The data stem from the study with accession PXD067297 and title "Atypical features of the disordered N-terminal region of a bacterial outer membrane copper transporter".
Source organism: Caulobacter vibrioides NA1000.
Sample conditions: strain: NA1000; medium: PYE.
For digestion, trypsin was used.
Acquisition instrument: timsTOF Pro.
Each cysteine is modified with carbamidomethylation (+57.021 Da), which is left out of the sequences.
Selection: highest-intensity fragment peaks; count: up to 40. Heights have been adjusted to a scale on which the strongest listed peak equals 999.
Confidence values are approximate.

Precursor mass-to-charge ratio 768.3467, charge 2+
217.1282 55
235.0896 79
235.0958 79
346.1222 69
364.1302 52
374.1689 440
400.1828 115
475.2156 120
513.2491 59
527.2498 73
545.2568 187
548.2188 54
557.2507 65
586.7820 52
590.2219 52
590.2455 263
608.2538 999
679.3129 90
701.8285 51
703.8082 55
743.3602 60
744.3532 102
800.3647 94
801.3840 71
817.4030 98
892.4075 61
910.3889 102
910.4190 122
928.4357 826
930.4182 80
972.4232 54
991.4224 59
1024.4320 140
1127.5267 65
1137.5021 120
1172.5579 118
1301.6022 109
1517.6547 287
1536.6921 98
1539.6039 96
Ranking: {"TPASTSPTGQPFETD": "probable, 90%"}
Mods: none; Chemical formula: C65H98N16O27; Theoretical neutral mass: 1534.6787 Da; Mass error: +0.1 ppm; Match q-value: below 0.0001; From protein: Outer membrane efflux protein (CCNA_00849, A0A0H3C7Y7); Residues: 112-126; Species: Caulobacter vibrioides; Observed mass: 1534.679 Da
Assigned peaks:
y5 608.2538
b10 928.4357
PFE internal 374.1689
y5-18 590.2455
b6 545.2568
b10-18 910.4190
PFET internal 475.2156
b12 1172.5579
b13 1301.6022
b9 800.3647
y2 235.0896
b6-18 527.2498
y3-18 346.1222
b8 743.3602
y9 991.4224
y3 364.1302